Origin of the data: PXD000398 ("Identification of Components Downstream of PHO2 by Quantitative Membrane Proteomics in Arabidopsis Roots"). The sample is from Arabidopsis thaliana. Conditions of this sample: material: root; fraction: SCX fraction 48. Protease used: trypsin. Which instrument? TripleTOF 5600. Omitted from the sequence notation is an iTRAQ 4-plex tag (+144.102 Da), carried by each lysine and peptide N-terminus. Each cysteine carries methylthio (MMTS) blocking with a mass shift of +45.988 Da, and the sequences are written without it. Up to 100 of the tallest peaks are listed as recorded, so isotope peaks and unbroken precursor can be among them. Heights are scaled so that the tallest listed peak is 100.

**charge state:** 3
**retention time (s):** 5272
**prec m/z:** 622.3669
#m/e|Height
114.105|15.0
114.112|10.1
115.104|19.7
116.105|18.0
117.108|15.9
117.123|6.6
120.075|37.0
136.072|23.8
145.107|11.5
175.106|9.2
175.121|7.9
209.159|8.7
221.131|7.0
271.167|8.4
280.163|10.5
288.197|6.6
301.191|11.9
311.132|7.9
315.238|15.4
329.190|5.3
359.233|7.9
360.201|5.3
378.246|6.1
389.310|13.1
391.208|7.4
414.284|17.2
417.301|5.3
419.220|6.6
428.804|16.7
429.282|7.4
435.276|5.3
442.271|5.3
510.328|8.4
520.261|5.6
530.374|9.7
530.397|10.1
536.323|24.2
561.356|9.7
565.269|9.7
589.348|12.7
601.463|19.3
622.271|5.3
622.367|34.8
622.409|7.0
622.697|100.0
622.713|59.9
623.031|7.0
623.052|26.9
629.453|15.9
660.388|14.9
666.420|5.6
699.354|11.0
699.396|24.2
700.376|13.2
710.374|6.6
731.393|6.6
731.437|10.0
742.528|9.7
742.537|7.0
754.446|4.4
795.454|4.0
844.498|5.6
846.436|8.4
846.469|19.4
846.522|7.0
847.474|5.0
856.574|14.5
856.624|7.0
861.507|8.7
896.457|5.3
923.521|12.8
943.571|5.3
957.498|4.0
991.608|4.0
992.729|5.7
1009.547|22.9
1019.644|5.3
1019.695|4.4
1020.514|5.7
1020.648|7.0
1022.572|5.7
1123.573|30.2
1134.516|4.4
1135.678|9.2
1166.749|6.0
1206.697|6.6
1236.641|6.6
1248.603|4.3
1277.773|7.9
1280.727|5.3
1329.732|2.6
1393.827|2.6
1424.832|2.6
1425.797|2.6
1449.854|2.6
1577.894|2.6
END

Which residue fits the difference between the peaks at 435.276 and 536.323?
The two peaks differ by 101.047; this matches threonine (T), residue mass 101.048.

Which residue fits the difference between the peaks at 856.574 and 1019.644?
The distance between the peaks is 163.070, which fits the residue mass of tyrosine (Y), 163.063.

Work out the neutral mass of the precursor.
Computed: 1864.079 Da. Method: (m/z − 1.00728) × 3.

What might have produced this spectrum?
KLVINYFYTFLR (0.99)

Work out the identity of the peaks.
114.105,reporter
114.112,reporter
115.104,reporter
116.105,reporter
117.108,reporter
175.121,y1
209.159,b1++
288.197,y2
315.238,b3++
389.310,a1
417.301,b1
428.804,b5++
435.276,y3
510.328,b6++
530.397,b2
536.323,y4
601.463,a3
622.367,p+++
629.453,b3
699.396,y5
742.537,b4
846.436,y6
856.574,b5
1019.644,b6
1123.573,y8
1236.641,y9
1577.894,b10

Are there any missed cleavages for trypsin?
The missed-cleavage count is 1, with no cut after K1.

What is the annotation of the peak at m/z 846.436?
m/z 846.436 represents y6, namely the last 6 residues (FYTFLR), charge 1+.

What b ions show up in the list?
b1, b2, b3, b4, b5, b6 and b10.

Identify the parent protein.
Potassium transporter 7 (POT7, Q9FY75), residues 821 to 832 (shared; other genes: 3).